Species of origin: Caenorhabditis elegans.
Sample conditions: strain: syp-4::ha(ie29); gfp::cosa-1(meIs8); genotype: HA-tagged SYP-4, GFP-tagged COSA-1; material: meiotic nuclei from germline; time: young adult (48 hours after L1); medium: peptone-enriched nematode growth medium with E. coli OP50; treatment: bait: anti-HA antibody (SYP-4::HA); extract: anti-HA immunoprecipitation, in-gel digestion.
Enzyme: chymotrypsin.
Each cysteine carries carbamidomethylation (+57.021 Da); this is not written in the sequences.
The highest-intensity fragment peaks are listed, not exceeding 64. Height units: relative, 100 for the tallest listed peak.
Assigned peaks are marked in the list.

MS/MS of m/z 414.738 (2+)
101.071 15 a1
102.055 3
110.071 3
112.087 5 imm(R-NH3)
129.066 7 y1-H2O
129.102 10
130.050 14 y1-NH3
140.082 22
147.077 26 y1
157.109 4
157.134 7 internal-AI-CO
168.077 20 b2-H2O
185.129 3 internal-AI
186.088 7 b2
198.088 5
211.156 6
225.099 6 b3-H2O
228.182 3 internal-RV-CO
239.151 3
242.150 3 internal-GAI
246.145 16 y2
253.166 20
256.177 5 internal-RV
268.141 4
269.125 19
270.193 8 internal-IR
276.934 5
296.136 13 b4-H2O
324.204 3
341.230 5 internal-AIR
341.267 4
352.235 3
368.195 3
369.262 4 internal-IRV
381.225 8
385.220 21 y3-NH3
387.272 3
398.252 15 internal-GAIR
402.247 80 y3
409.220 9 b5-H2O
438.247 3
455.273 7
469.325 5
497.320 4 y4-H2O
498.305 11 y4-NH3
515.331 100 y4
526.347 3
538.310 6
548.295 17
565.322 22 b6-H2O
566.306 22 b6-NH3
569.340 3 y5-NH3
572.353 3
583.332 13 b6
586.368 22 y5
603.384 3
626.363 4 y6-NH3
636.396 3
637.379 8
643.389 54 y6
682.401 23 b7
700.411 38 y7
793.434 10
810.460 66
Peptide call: QGGAIRVQ (confidence 0.99)
Calculated monoisotopic mass: 827.4613 Da
Bond coverage: 7 of 7
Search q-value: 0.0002
Species: Caenorhabditis elegans
Specificity: one end was not made by the enzyme
Order not fixed by the main ion series: none